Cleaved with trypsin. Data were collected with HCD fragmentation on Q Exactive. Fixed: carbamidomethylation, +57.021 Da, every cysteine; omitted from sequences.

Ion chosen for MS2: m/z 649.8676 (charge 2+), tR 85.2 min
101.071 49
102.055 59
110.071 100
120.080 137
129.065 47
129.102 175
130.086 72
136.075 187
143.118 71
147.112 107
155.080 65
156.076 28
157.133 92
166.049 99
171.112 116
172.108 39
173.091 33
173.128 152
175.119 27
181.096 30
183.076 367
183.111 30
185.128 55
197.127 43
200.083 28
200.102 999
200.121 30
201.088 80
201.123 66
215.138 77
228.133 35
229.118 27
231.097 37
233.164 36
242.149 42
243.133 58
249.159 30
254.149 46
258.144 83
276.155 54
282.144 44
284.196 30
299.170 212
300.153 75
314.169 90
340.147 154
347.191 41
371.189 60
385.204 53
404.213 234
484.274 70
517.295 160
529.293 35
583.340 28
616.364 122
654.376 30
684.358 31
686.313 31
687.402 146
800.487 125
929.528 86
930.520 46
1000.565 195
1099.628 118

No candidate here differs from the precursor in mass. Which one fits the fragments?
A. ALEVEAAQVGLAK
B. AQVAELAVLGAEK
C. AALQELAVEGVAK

Pick B, AQVAELAVLGAEK. b and y ions with a match: 4 for A, 13 for B and 1 for C.

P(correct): 0.99
Labelled peaks: 147.11 is y(1), 276.16 is y(2), 347.19 is y(3), 404.21 is y(4), 517.30 is y(5), 616.36 is y(6), 687.40 is y(7), 800.49 is y(8), 929.53 is y(9), 1000.57 is y(10), 1099.63 is y(11), 200.10 is b(2), 299.17 is b(3), 129.10 is y(1)-H2O, 130.09 is y(1)-NH3, 258.14 is y(2)-H2O, 183.08 is b(2)-NH3, 282.14 is b(3)-NH3, 172.11 is a(2), 129.07 is int(GA), 143.12 is int(VA-CO), 157.13 is int(LA-CO), 171.11 is int(VA), 173.09 is int(AE-CO), 185.13 is int(LA), 201.09 is int(AE), 215.14 is int(EL-CO), 228.13 is int(QV), 242.15 is int(LGA), 243.13 is int(EL), 284.20 is int(LAV), 300.15 is int(VAE), 314.17 is int(AEL), 371.19 is int(LGAE), 385.20 is int(AELA), 101.07 is Imm-Q, 102.06 is Imm-E